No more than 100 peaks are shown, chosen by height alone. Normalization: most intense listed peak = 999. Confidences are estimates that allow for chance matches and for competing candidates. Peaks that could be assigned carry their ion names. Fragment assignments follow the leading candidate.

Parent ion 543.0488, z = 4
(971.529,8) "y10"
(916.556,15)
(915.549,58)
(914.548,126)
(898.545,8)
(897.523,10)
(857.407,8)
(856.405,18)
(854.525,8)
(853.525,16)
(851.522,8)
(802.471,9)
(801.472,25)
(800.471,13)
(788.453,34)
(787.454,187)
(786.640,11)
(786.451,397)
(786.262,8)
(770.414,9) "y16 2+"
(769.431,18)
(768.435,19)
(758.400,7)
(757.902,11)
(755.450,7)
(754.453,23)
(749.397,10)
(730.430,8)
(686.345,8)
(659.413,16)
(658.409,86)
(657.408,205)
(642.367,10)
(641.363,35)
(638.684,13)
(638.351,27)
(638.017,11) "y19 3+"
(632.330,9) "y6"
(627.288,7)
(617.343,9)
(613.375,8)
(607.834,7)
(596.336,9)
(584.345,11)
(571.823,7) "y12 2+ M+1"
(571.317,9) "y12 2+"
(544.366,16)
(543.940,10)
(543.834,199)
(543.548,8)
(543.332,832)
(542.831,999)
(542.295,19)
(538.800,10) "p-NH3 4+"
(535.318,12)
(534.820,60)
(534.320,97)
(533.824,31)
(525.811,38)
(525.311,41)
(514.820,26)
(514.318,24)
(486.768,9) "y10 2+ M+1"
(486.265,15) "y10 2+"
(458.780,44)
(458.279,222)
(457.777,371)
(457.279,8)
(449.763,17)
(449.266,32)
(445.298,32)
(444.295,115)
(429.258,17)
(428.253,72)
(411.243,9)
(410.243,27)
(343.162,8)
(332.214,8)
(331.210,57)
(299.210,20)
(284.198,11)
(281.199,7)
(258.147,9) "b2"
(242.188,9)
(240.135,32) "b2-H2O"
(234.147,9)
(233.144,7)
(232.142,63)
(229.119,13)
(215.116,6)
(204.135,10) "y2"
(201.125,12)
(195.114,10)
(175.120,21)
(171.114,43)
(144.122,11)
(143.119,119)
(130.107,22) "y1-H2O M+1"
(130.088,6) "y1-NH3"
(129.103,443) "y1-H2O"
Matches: {"EKPM[Oxidation]KGEVIAVGPGKLAEDGK": "very likely, 90%"}
Modifications: oxidation on M4
Elemental formula: C94H161N25O31S
Monoisotopic mass: 2168.1511 Da
Precursor mass error: +6.9 ppm
Bonds covered: 6 of 20
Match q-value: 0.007
Another precursor seems to contribute: GLKENVIVGR, 2+, precursor 542.83. Ions: 171.114 (b2) | 175.120 (y1) | 232.142 (y2) | 299.210 (b3) | 331.210 (y3) | 428.253 (b4) | 444.295 (y4) | 542.295 (b5) | 641.363 (b6) | 657.408 (y6) | 754.453 (b7) | 786.451 (y7) | 853.525 (b8) | 914.548 (y8)

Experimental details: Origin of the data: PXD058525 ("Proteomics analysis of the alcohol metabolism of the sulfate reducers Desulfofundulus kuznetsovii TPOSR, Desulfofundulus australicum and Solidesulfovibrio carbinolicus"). Recorded for this sample: material: cells; genotype: wild type; treatment: electron donor: methanol; dose: 20 mM; medium: sulfate basal medium with cobalt and vitamin B12; time: mid-exponential phase. Cleaved with trypsin. These are HCD spectra acquired on Orbitrap Exploris 480.